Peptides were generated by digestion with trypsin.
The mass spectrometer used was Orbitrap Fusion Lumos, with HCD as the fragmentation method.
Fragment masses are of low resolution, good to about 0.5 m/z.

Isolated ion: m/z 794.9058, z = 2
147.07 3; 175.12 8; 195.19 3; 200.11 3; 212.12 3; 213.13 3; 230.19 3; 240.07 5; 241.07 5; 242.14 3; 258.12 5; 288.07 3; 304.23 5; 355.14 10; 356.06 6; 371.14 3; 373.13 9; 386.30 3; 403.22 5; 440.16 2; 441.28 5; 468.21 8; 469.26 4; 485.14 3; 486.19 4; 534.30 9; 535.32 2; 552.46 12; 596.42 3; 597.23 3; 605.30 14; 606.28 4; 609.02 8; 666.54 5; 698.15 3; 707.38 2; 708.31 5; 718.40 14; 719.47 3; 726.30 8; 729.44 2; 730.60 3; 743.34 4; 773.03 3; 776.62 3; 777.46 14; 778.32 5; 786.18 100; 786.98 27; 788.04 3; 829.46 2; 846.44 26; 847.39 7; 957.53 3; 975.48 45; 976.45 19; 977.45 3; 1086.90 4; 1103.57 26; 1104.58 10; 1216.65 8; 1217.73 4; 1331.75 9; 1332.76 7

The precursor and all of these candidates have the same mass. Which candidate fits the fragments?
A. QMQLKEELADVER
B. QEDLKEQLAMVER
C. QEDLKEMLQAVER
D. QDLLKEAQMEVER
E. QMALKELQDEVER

Choice B (QEDLKEQLAMVER).

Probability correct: 99%
Assigned peaks: 175.12 = y1, 230.19 = a2, 240.07 = b2-H2O, 241.07 = b2-NH3, 258.12 = b2, 304.23 = y2, 355.14 = b3-H2O, 373.13 = b3, 386.30 = y3-NH3, 403.22 = y3, 468.21 = b4-H2O, 486.19 = b4, 534.30 = y4, 535.32 = y4 isotope, 552.46 = y9++, 596.42 = b5-H2O, 597.23 = b5-NH3, 605.30 = y5, 606.28 = y5 isotope, 609.02 = y10++, 666.54 = y11++, 718.40 = y6, 719.47 = y6 isotope, 726.30 = b6-NH3, 743.34 = b6, 786.18 = p-H2O++, 829.46 = y7-NH3, 846.44 = y7, 847.39 = y7 isotope, 957.53 = y8-H2O, 975.48 = y8, 976.45 = y8 isotope, 1103.57 = y9, 1104.58 = y9 isotope, 1216.65 = y10, 1217.73 = y10 isotope, 1331.75 = y11, 1332.76 = y11 isotope